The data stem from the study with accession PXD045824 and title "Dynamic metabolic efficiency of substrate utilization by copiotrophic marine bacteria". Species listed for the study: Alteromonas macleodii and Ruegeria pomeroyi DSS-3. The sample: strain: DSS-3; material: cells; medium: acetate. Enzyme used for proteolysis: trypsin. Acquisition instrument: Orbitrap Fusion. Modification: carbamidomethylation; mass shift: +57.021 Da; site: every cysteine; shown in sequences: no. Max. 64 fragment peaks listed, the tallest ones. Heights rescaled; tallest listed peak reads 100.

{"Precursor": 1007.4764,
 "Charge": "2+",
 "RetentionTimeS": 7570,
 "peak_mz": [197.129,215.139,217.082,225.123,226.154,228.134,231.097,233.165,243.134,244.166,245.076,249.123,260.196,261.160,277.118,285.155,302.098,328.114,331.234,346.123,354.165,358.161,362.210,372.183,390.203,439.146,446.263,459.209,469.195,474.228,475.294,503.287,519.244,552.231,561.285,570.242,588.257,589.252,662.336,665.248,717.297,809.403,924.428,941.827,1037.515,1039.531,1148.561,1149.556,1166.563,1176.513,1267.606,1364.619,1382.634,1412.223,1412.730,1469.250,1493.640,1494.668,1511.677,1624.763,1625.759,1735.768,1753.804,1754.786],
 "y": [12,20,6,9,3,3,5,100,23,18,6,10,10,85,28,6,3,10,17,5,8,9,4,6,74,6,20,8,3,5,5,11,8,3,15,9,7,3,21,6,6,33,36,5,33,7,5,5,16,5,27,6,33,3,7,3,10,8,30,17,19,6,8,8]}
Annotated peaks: 260.20 is y2+; 331.23 is y3+; 446.26 is y4+; 561.29 is y5+; 662.34 is y6+; 809.40 is y7+; 924.43 is y8+; 1037.52 is y9+; 1166.56 is y10+; 1267.61 is y11+; 1382.63 is y12+; 1511.68 is y13+; 1624.76 is y14+; 1753.80 is y15+; 261.16 is b2+; 390.20 is b3+; 503.29 is b4+; 1364.62 is y12-H2O+; 233.17 is a2+; 362.21 is a3+; 475.29 is a4+; 215.14 is EL-CO internal; 217.08 is DT internal; 225.12 is EL-H2O internal; 231.10 is TE internal; 243.13 is EL internal; 245.08 is ED internal; 249.12 is FT internal; 277.12 is FE internal; 302.10 is DDA internal; 328.11 is EDT-H2O internal; 346.12 is EDT internal; 358.16 is LED internal; 459.21 is LEDT internal; 519.24 is FELE internal; 1625.76 is y14+ isotope
Candidates, best first:
1. LFELEDTELDFTDDALK (prob. 99%)
PTMs: none | Calculated mass: 2012.9466 Da | Precursor mass error: -4.2 ppm | Intensity explained: 81% | Bond coverage: 14 of 16 | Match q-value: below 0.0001 | Protein match: ATP-dependent Clp protease ATP-binding subunit ClpX (clpX, Q5LUP9) | Location: 338-354 | Neutral mass: 2012.938 Da | Residues whose order the peaks leave open: L1-F2, L16-K17